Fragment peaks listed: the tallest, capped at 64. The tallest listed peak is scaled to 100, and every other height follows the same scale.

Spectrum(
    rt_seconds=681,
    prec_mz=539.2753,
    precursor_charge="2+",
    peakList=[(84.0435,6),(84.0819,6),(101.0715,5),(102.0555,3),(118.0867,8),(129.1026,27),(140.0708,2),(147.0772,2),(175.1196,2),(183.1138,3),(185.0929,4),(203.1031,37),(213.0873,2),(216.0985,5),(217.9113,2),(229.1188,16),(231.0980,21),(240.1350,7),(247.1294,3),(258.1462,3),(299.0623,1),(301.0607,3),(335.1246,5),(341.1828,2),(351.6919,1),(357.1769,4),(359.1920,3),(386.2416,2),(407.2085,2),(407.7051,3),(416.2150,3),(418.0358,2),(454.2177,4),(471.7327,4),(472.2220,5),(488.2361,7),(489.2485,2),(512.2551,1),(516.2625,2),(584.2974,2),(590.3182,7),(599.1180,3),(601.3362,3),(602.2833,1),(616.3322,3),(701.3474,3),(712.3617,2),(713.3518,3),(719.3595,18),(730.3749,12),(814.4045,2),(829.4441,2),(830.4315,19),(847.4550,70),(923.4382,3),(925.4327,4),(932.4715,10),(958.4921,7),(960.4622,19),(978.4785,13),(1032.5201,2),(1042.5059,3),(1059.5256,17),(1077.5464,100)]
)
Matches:
  TEKEKSQEV: 99%
Elemental formula: C44H76N12O19; Calculated monoisotopic mass: 1076.5350 Da; Explained intensity: 75%; Backbone bonds with an ion: 6 of 8; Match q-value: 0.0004; Protein's organism: Homo sapiens
Fragment assignments:
84.04: imm E-H2O
84.08: imm K-NH3
101.07: imm Q
102.06: imm E
118.09: y1
203.10: a2
213.09: b2-H2O
216.10: int SQ
229.12: y2-H2O
231.10: b2
240.14: int EK-H2O
247.13: y2
258.15: int EK
341.18: b3-H2O
357.18: y3-H2O
359.19: b3
386.24: int KEK
407.21: b7-H2O++
407.71: b7-NH3++
416.22: b7++
471.73: b8-H2O++
472.22: b8-NH3++
488.24: b4
590.32: y5
616.33: b5
701.35: y6-H2O
719.36: y6
829.44: y7-H2O
830.43: y7-NH3
847.46: y7
932.47: a8
958.49: y8-H2O
960.46: b8
1077.55: parent

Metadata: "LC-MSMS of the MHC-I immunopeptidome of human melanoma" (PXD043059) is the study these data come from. Sampled organism(s): Homo sapiens. Protease digestion: not performed. The spectra were recorded on orbitrap.